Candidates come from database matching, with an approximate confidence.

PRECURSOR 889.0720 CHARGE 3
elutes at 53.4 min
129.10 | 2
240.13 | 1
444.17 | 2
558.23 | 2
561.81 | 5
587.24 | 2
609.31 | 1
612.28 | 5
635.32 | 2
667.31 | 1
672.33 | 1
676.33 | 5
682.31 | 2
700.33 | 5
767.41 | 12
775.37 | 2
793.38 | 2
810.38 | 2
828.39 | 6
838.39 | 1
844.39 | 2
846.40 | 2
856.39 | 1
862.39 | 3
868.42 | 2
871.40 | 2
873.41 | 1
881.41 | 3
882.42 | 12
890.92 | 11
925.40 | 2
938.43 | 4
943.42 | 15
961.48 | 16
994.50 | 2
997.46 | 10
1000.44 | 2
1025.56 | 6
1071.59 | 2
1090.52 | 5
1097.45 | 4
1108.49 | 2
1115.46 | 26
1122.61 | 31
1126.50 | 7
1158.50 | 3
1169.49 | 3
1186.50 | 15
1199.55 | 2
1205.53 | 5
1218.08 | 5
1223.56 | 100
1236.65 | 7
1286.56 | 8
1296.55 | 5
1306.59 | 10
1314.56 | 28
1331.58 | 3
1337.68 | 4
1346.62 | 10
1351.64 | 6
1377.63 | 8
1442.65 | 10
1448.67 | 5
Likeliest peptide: EGRDEIQN[Deamidated]GDAQKPEDDGFTTVSR (prob. 98%)
Mods: deamidation on N8 | Molecular formula: C108H169N33O46 | Calculated monoisotopic mass: 2664.1899 Da | Error: +1.6 ppm | Backbone bonds with an ion: 13 of 23 | Order not fixed by the main ion series: E1-E5, G18-R24
Fragment ions:
129.10 | 2 ?
240.13 | 1 ?
444.17 | 2 ?
558.23 | 2 b10 2+
561.81 | 5 ?
587.24 | 2 b5
609.31 | 1 ?
612.28 | 5 y11 2+
635.32 | 2 ?
667.31 | 1 ?
672.33 | 1 a6
676.33 | 5 y12 2+
682.31 | 2 b6-H2O
700.33 | 5 b6
767.41 | 12 y7
775.37 | 2 ?
793.38 | 2 ?
810.38 | 2 b7-H2O
828.39 | 6 b7
838.39 | 1 ?
844.39 | 2 ?
846.40 | 2 ?
856.39 | 1 ?
862.39 | 3 ?
868.42 | 2 ?
871.40 | 2 ?
873.41 | 1 ?
881.41 | 3 ?
882.42 | 12 y8
890.92 | 11 ?
925.40 | 2 b8-H2O
938.43 | 4 ?
943.42 | 15 b8
961.48 | 16 ?
994.50 | 2 ?
997.46 | 10 y9
1000.44 | 2 b9
1025.56 | 6 ?
1071.59 | 2 ?
1090.52 | 5 ?
1097.45 | 4 b10-H2O
1108.49 | 2 y10-H2O
1115.46 | 26 b10
1122.61 | 31 ?
1126.50 | 7 y10
1158.50 | 3 a11
1169.49 | 3 ?
1186.50 | 15 b11
1199.55 | 2 ?
1205.53 | 5 y11-H2O
1218.08 | 5 ?
1223.56 | 100 y11
1236.65 | 7 ?
1286.56 | 8 a12
1296.55 | 5 b12-H2O
1306.59 | 10 ?
1314.56 | 28 b12
1331.58 | 3 ?
1337.68 | 4 ?
1346.62 | 10 ?
1351.64 | 6 y12
1377.63 | 8 ?
1442.65 | 10 b13
1448.67 | 5 ?

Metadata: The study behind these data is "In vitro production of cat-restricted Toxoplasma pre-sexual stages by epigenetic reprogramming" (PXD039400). Organisms in this study: Homo sapiens and Toxoplasma gondii RH. The protein sample was treated with trypsin for digestion. Acquired on Q Exactive HF.